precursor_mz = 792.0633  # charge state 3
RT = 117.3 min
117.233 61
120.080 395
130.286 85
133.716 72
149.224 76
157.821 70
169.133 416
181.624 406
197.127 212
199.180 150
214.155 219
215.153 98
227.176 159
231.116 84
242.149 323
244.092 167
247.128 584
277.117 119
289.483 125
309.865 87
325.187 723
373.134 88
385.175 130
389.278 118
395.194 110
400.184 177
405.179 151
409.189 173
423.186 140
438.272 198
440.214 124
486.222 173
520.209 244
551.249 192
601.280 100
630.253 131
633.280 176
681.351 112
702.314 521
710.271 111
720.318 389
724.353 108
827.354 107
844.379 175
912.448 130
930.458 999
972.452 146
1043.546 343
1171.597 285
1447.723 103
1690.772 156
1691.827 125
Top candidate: TPTADFSPILQFEQDPVQILD (probable, 90%)
Calculated mass: 2373.1740 Da
Error: -2.5 ppm
Matched intensity: 51%
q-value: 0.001
Measured neutral mass: 2373.168 Da
Marked peaks: Imm-F (120.08), y2 (247.13), int(PVQ) (325.19), int(EQD) (373.13), int(QFE) (405.18), int(PVQI) (438.27), int(QDPV) (440.21), b5 (486.22), b6 (633.28), b7-H2O (702.31), b7 (720.32), b9-H2O (912.45), b9 (930.46), b10 (1043.55), b11 (1171.60), b13 (1447.72), b15 (1690.77)

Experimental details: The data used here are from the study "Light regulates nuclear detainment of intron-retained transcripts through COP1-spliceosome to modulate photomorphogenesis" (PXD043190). Taxonomy: Arabidopsis thaliana. Experimental condition: genotype: DCS3 overexpression (HA tag); treatment: immunoprecipitation bait DCS3 (HA tag). The digest was prepared with trypsin. The mass spectrometer used was Orbitrap Fusion, with HCD as the fragmentation method.